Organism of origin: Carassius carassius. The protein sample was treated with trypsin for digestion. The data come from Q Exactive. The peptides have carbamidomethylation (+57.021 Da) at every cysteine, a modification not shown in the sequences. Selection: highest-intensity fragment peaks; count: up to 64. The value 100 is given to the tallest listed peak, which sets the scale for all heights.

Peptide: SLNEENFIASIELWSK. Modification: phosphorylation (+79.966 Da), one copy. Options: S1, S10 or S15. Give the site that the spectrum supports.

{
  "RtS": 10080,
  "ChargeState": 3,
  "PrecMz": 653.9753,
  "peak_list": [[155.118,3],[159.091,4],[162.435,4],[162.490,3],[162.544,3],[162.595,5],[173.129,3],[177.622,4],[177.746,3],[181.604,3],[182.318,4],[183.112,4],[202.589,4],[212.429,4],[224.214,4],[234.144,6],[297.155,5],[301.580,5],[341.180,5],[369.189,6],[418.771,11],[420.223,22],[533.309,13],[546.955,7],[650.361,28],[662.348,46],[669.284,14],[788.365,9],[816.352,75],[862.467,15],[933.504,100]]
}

Putting the modification on S1 matches y7 at 862.467 and y8 at 933.504; putting it on S10 does not. Fits S1, not S15: y3 at 420.223, y5 at 662.348 and y8 at 933.504. The site of modification is S1; the peptide is S(+79.97)LNEENFIASIELWSK.

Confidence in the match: confident
Annotation: 159.091 -> imm. W; 183.112 -> b2-H3PO4; 234.144 -> y2; 297.155 -> b3-H3PO4; 420.223 -> y3; 533.309 -> y4; 662.348 -> y5; 669.284 -> b6-H3PO4; 816.352 -> b7-H3PO4; 862.467 -> y7; 933.504 -> y8